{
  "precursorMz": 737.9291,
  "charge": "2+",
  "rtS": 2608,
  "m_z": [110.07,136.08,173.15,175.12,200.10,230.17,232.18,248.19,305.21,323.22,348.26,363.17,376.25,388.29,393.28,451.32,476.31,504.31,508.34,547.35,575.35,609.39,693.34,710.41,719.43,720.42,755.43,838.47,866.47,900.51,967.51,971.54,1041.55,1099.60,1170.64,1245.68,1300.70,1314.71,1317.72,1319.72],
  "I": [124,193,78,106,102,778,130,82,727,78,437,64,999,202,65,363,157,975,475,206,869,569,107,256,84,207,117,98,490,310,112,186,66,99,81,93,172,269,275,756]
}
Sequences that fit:
* (tmtpro)-AQAYQTGK(tmtpro) (prob. 0.99)
PTMs: a TMTpro tag on the N-terminus and a TMTpro tag on K8
Formula: C53[13C]14H109N13[15N]4O19
Error: -0.0 ppm
Backbone bonds with an ion: 6 of 7
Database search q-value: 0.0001
Protein match: Endoplasmin (Hsp90b1, P08113)
Position in protein: 664-671
Order taken from the database: Y4-Q5
Assignments: 376.25 = b1; 504.31 = b2; 575.35 = b3; 305.21 = intact tag; 609.39 = y3; 866.47 = b5; 508.34 = y2; 348.26 = a1; 451.32 = y1; 900.51 = y5; 720.42 = y4-17; 547.35 = a3; 136.08 = immonium Y; 971.54 = y6; 476.31 = a2; 967.51 = b6; 200.10 = int QA; 1099.60 = y7; 838.47 = a5; 719.43 = y4-18; 363.17 = int QAY

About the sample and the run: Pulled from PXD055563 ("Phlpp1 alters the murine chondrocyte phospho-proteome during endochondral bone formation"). Sample species: Mus musculus. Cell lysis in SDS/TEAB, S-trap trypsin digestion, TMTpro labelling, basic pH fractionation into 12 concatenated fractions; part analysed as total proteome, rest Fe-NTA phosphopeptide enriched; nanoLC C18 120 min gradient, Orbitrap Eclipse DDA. Sample details: material: chondrocytes; extract: total protein (unenriched); fraction: 11. The proteins were cleaved with trypsin.